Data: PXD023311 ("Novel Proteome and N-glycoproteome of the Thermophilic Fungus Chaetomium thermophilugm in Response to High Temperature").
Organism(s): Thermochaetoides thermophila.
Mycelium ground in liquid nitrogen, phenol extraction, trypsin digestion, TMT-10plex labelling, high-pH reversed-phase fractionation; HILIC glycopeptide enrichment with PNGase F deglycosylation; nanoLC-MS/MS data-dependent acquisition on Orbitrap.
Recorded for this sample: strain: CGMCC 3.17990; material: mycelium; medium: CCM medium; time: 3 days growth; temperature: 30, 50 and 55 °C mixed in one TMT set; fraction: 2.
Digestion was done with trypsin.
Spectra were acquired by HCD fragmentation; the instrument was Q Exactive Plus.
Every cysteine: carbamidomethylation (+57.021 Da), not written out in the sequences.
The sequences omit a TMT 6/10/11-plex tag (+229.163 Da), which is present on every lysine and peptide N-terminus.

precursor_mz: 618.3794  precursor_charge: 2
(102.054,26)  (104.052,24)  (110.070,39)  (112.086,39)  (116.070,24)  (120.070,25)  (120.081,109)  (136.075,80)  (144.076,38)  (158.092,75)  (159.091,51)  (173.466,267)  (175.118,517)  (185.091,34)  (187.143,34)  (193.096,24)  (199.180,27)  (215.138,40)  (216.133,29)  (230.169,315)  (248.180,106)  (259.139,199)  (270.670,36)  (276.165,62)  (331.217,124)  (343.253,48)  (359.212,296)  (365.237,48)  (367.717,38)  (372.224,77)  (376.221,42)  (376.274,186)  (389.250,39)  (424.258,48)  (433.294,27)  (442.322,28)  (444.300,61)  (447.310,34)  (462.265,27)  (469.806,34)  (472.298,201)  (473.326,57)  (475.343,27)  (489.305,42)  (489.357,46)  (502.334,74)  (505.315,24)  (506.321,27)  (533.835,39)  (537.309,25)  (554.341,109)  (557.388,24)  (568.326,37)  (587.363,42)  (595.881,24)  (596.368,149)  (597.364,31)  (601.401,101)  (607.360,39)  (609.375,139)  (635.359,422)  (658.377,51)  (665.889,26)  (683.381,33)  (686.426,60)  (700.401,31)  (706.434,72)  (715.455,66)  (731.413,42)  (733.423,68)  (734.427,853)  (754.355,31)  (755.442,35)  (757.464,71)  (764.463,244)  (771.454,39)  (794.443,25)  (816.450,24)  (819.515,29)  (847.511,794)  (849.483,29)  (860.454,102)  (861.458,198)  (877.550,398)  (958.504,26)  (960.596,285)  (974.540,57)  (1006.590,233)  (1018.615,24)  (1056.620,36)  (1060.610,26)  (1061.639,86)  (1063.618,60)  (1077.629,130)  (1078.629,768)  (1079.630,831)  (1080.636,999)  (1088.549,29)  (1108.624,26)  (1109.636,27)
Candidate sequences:
#1 ELYVLLTR	99%
Theoretical neutral mass: 1234.7488 Da | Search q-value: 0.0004 | From protein: Uncharacterized protein (CTHT_0054300, G0SBP4) | Residues: 352-359 | Order not fixed by the main ion series: none
Identified fragments: 175.118 y1; 276.165 y2; 389.250 y3; 502.334 y4; 601.401 y5; 764.463 y6; 877.550 y7; 359.212 b1; 472.298 b2; 635.359 b3; 734.427 b4; 847.511 b5; 960.596 b6; 1061.639 b7; 158.092 y1-17; 259.139 y2-17; 372.224 y3-17; 331.217 a1; 444.300 a2; 607.360 a3; 706.434 a4; 819.515 a5; 609.375 parent-18^2; 187.143 LT-28 internal; 215.138 LT internal; 376.221 LYV internal; 489.305 LYVL internal; 102.054 Imm-E; 112.086 Imm-R-17; 136.075 Imm-Y; 230.169 cleaved tag